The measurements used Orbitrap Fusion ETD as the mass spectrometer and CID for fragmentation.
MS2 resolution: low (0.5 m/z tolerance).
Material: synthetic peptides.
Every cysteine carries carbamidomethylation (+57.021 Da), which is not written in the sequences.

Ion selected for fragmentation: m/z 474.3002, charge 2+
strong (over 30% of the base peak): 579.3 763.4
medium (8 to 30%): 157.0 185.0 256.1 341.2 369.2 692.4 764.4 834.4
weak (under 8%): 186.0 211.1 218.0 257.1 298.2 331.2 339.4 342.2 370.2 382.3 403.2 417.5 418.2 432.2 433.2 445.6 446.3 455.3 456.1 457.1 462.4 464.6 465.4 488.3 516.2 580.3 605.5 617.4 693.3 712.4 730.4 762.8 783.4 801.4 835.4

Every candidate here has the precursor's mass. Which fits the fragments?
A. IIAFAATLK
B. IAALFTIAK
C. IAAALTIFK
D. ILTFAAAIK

IAALFTIAK, listed as B. Looking at matched b and y ions, we get 7 for A, 16 for B, 8 for C and 5 for D.

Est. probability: 99%
Annotation: 157.0 a2; 185.0 b2; 256.1 b3; 341.2 a4; 369.2 b4; 370.2 b4 13C; 382.3 y7^2; 432.2 y4; 433.2 y4 13C; 465.4 p-H2O^2; 516.2 b5; 579.3 y5; 580.3 y5 13C; 692.4 y6; 693.3 y6 13C; 763.4 y7; 764.4 y7 13C; 834.4 y8; 835.4 y8 13C